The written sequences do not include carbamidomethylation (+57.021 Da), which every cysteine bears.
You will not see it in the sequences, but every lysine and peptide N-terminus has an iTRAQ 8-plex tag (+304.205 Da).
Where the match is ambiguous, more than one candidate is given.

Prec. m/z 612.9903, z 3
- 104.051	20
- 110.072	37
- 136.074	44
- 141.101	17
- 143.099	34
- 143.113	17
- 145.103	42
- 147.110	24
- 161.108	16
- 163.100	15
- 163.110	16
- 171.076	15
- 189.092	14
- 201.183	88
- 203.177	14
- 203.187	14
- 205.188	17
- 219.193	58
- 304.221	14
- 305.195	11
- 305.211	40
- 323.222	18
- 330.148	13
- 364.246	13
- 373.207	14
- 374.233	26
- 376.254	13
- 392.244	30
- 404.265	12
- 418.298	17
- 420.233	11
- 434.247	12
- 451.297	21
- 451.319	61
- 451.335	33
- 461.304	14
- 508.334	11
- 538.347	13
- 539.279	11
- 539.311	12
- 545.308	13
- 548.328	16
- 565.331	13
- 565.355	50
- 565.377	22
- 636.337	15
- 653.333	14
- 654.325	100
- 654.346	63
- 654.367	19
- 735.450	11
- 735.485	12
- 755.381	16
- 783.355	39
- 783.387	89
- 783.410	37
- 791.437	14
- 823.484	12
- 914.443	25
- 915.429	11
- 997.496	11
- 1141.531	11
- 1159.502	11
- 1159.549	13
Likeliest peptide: SFDEMTSGLNK
Match confidence: high, 99%
Modified residues: only the fixed ones
Mass error: -3.2 ppm
Explained intensity: 29%
Cleavages seen: 7 of 10
Observed mass: 1835.949 Da
Order not shown by the fragments: M5-G8
Fragment assignments:
- 104.051	20 imm. M
- 110.072	37 unassigned
- 136.074	44 unassigned
- 141.101	17 unassigned
- 143.099	34 unassigned
- 143.113	17 unassigned
- 145.103	42 unassigned
- 147.110	24 unassigned
- 161.108	16 unassigned
- 163.100	15 unassigned
- 163.110	16 unassigned
- 171.076	15 unassigned
- 189.092	14 unassigned
- 201.183	88 unassigned
- 203.177	14 unassigned
- 203.187	14 unassigned
- 205.188	17 unassigned
- 219.193	58 unassigned
- 304.221	14 unassigned
- 305.195	11 unassigned
- 305.211	40 tag ion
- 323.222	18 unassigned
- 330.148	13 unassigned
- 364.246	13 a(1)
- 373.207	14 unassigned
- 374.233	26 unassigned
- 376.254	13 unassigned
- 392.244	30 b(1)
- 404.265	12 unassigned
- 418.298	17 unassigned
- 420.233	11 unassigned
- 434.247	12 unassigned
- 451.297	21 unassigned
- 451.319	61 y(1)
- 451.335	33 unassigned
- 461.304	14 unassigned
- 508.334	11 unassigned
- 538.347	13 unassigned
- 539.279	11 unassigned
- 539.311	12 b(2)
- 545.308	13 unassigned
- 548.328	16 y(2)-NH3
- 565.331	13 unassigned
- 565.355	50 y(2)
- 565.377	22 unassigned
- 636.337	15 b(3)-H2O
- 653.333	14 unassigned
- 654.325	100 unassigned
- 654.346	63 b(3)
- 654.367	19 unassigned
- 735.450	11 unassigned
- 735.485	12 unassigned
- 755.381	16 a(4)
- 783.355	39 unassigned
- 783.387	89 b(4)
- 783.410	37 unassigned
- 791.437	14 unassigned
- 823.484	12 unassigned
- 914.443	25 unassigned
- 915.429	11 unassigned
- 997.496	11 unassigned
- 1141.531	11 b(8)-H2O
- 1159.502	11 b(8)
- 1159.549	13 unassigned

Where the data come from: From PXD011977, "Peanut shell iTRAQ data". Sampled organism(s): Arachis hypogaea. enzyme=trypsin. MS/MS acquired on TripleTOF 5600.